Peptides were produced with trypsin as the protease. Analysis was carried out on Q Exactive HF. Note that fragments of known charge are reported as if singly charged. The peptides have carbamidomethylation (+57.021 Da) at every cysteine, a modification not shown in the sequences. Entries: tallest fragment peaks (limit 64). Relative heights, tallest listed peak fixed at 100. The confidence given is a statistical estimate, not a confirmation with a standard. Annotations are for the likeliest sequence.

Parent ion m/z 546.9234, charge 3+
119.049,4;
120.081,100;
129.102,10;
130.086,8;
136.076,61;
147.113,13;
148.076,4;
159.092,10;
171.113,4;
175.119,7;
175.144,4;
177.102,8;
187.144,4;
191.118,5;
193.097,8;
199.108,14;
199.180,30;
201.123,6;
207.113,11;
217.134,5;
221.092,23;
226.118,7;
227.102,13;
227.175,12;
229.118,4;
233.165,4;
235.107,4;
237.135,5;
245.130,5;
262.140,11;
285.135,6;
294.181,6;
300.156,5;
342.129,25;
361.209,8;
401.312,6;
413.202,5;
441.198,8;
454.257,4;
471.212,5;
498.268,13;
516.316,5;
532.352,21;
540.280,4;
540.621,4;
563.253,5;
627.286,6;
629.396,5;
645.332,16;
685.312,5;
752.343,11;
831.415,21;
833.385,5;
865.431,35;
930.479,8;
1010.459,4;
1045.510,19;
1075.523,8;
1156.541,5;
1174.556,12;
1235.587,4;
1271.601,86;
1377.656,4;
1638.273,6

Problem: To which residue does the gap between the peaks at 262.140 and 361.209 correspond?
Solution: Delta = 99.069; match: valine (V) (residue mass 99.068).

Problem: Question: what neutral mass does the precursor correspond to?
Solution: Neutral mass = 3 × (m/z − 1.00728) = 1637.748 Da.

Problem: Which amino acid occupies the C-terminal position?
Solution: Residue: lysine (K).

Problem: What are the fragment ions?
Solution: 147.113 is y(1) | 262.140 is y(2) | 361.209 is y(3) | 498.268 is y(4) | 645.332 is y(5) | 831.415 is y(6) | 930.479 is y(7) | 1045.510 is y(8) | 1174.556 is y(9) | 1271.601 is y(10) | 221.092 is b(2) | 129.102 is y(1)-H2O | 130.086 is y(1)-NH3 | 1156.541 is y(9)-H2O | 193.097 is a(2) | 199.108 is int PE-CO | 217.134 is int FP-CO | 227.102 is int PE | 237.135 is int HV | 245.130 is int FP | 285.135 is int FH | 342.129 is int PED | 441.198 is int PEDV | 471.212 is int WFH | 120.081 is immonium F | 136.076 is immonium Y | 159.092 is immonium W

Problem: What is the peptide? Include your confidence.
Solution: YGFPEDVWFHVDK
Estimated confidence: 0.99
Runners-up: none found